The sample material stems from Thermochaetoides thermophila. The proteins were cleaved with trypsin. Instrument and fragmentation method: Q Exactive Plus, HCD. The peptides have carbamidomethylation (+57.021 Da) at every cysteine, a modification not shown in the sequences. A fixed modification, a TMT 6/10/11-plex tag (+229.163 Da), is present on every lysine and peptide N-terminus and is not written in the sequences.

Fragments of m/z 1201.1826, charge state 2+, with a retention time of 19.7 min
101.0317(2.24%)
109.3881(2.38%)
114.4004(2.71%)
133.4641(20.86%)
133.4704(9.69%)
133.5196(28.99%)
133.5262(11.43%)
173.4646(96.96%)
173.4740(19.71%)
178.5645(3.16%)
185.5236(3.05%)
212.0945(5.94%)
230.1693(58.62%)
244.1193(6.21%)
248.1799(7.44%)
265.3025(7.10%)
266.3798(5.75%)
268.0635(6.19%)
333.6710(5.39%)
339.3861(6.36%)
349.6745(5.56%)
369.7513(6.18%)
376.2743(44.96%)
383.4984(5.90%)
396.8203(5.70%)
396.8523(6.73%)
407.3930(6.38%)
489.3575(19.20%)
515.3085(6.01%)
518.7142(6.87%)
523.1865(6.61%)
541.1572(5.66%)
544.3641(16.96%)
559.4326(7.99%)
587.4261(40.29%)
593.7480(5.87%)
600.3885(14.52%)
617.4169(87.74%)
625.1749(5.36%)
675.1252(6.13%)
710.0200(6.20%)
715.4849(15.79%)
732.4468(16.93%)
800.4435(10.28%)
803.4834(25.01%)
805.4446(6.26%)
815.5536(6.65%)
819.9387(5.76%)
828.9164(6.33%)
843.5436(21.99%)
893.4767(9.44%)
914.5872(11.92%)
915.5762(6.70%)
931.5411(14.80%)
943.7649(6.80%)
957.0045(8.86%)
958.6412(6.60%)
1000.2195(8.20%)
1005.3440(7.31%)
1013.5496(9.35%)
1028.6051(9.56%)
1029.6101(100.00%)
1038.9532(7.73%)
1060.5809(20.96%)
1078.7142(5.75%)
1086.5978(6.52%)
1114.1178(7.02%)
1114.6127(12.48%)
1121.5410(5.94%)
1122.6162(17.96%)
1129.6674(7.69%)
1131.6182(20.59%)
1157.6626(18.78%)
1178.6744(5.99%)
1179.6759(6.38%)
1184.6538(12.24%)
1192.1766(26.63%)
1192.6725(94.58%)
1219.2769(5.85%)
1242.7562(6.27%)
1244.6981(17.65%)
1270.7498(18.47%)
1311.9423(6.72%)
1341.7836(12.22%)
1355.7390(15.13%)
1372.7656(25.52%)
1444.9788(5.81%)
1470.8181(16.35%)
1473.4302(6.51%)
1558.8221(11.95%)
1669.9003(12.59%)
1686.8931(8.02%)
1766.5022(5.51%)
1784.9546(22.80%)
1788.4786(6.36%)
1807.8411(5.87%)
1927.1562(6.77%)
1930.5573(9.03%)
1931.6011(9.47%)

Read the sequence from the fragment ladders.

Precursor m/z 1201.1826 at 2+ works out to 2400.351 Da neutral mass.

Reading from the C-terminal end, the y series starts at water plus a proton (19.018):
y1 376.2743: +357.2565 = K(+229.16)
y2 489.3575: +113.0832 = L/I
y3 617.4169: +128.0594 = Q
y4 732.4468: +115.0299 = D
y5 803.4834: +71.0366 = A
y6 931.5411: +128.0577 = Q
y7 1060.5809: +129.0398 = E
y8 1131.6182: +71.0373 = A
y9 1244.6981: +113.0799 = L/I
y10 1372.7656: +128.0675 = Q
y12 1558.8221: +186.0565 = maybe A + D, or E + G; order not shown
y13 1686.8931: +128.0710 = Q
What remains between the final y ion and the whole peptide (MH+)? 714.46 = maybe K(+229.16) + Q, after taking off the terminal +229.16; order not shown

Start at 1.007 (a proton) and follow the b series from the N-terminus:
b1 587.4261: +586.4188 = K(+229.16) with the terminal +229.16
b2 715.4849: +128.0588 = Q
b3 843.5436: +128.0587 = Q
b4 914.5872: +71.0436 = A
b5 1029.6101: +115.0229 = D
b6 1157.6626: +128.0525 = Q
b7 1270.7498: +113.0872 = L/I
b8 1341.7836: +71.0338 = A
b9 1470.8181: +129.0345 = E
b11 1669.9003: +199.0822 = maybe A + Q; order not shown

The matching peptide is KQQADQLAEQADQLK; 2400.358 Da is its calculated mass. These steps cannot tell L from I.

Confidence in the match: 99%
Assignments:
mz,ion
230.1693,whole tag
376.2743,y1+
489.3575,y2+
559.4326,a1+
587.4261,b1+
600.3885,y3-NH3+
617.4169,y3+
715.4849,b2+
732.4468,y4+
803.4834,y5+
815.5536,a3+
843.5436,b3+
914.5872,b4+
931.5411,y6+
957.0045,b13++
1013.5496,b14++
1029.6101,b5+
1060.5809,y7+
1129.6674,a6+
1131.6182,y8+
1157.6626,b6+
1192.1766,precursor-H2O++
1192.6725,precursor-NH3++
1242.7562,a7+
1244.6981,y9+
1270.7498,b7+
1341.7836,b8+
1355.7390,y10-NH3+
1372.7656,y10+
1470.8181,b9+
1558.8221,y12+
1669.9003,b11+
1686.8931,y13+
1784.9546,b12+